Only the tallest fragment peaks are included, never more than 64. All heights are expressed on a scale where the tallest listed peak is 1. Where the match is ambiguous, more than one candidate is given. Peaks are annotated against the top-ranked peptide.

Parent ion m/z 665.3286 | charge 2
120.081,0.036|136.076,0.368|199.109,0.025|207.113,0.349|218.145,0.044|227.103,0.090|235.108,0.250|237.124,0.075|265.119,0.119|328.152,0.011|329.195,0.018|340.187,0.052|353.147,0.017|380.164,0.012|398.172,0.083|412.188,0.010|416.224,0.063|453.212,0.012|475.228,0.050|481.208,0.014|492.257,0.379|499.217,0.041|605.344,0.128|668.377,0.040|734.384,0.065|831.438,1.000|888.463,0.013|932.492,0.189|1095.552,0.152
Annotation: imm F 120.081, imm Y 136.076, internal-TP 199.109, a2 207.113, internal-PE 227.103, b2 235.108, internal-YT-CO 237.124, internal-YT 265.119, internal-TPE 328.152, internal-PEI 340.187, b3-H2O 380.164, b3 398.172, internal-FYT 412.188, y7^2 416.224, y4-NH3 475.228, b4-H2O 481.208, y4 492.257, b4 499.217, y5 605.344, y6 734.384, y7 831.438, y8 932.492, y9 1095.552
Candidate: SFYTPEIPGRY
Confidence: secure, 99%
Could also be: none found
Molecular formula: C63H88N14O18; Calculated mass: 1328.6401 Da; Bonds covered: 6 of 10; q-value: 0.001; Protein: Activating signal cointegrator 1 complex subunit 3 (ASCC3, Q8N3C0); Residues: 2145-2155; Order not shown by the fragments: S1-F2, P8-Y11

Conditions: Organism(s): Homo sapiens. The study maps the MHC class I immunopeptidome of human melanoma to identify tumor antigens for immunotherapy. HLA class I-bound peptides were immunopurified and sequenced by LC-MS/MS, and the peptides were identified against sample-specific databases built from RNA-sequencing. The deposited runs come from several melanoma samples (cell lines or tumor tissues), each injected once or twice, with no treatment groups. Take into account that no protease digestion was applied to these peptides. Tandem mass spectra were obtained on orbitrap.